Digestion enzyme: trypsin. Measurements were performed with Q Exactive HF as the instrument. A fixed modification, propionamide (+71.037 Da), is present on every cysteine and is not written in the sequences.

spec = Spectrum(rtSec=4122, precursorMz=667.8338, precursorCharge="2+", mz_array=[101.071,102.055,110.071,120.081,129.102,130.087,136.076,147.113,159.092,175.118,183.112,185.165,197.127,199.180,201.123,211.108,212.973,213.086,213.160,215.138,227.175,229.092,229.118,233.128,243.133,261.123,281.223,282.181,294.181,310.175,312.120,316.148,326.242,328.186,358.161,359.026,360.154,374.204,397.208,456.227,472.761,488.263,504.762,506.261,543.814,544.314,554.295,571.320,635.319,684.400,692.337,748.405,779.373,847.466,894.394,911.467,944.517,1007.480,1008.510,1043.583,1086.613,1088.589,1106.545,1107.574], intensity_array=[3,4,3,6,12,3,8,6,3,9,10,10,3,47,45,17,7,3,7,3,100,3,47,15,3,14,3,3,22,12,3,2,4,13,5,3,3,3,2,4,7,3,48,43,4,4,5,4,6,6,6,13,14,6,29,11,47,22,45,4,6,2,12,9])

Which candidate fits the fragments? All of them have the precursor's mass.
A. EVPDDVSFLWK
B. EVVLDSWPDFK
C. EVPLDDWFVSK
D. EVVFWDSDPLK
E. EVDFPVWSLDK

B = EVVLDSWPDFK. Series b and y, matched ions: 3 for A, 10 for B, 3 for C, 5 for D and 4 for E.

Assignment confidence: confident
Matched peaks: 229.118 [b(2)] | 201.123 [a(2)] | 506.261 [y(4)] | 894.394 [y(7)] | 294.181 [y(2)] | 1007.480 [y(8)] | 211.108 [b(2)-18] | 779.373 [y(6)] | 328.186 [b(3)] | 1106.545 [y(9)] | 129.102 [y(1)-18] | 310.175 [b(3)-18] | 147.113 [y(1)] | 692.337 [y(5)] | 120.081 [imm(F)] | 102.055 [a(1)] | 360.154 [internal PDF] | 130.087 [y(1)-17] | 159.092 [imm(W)] | 316.148 [internal LDS]